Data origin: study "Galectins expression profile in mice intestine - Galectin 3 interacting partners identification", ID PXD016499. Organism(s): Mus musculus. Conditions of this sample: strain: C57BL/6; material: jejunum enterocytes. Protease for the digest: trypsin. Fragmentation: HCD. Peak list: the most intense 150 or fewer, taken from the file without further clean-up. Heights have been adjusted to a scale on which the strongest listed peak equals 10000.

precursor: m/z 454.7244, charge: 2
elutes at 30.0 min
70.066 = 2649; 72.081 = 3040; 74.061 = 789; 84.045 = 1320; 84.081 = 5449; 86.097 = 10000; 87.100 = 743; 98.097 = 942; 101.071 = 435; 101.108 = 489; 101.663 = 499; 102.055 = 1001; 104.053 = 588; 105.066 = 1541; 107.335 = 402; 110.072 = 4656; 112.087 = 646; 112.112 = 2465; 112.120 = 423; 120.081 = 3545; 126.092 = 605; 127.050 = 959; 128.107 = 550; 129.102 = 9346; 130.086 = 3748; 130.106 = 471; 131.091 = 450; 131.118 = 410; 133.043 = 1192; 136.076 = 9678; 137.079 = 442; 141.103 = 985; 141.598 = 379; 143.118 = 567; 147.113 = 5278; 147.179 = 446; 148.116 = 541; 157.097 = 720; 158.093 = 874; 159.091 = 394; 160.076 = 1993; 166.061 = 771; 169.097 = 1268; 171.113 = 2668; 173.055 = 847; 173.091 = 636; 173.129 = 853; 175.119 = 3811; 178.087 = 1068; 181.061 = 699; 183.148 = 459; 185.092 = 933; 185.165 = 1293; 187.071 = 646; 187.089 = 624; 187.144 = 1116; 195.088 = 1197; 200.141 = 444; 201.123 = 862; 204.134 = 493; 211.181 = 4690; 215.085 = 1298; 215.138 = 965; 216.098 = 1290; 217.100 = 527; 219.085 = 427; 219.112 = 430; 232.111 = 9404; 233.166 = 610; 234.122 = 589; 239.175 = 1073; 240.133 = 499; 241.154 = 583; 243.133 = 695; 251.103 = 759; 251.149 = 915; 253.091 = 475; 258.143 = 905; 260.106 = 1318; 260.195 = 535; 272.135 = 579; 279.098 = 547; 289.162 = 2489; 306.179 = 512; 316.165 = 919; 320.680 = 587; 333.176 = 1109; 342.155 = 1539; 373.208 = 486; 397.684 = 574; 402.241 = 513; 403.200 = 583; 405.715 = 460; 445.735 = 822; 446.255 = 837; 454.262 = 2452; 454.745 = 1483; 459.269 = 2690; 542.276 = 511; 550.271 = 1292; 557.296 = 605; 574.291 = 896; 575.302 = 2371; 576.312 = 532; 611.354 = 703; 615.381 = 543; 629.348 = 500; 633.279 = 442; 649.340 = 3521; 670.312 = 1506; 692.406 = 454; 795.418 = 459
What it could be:
* C[Carbamidomethyl]VVFNNR (98%)
Modifications: carbamidomethylation on C1; Molecular formula: C38H61N13O11S; Calculated mass: 907.4334 Da; Backbone bonds with an ion: 5 of 6; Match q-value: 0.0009; Taxon: Mus musculus
Peak labels: 175.12 y1 | 289.16 y2 | 403.20 y3 | 550.27 y4 | 649.34 y5 | 260.11 b2 | 158.09 y1-NH3 | 272.14 y2-NH3 | 133.04 a1 | 232.11 a2 | 72.08 imm. V | 112.09 imm. R-NH3 | 120.08 imm. F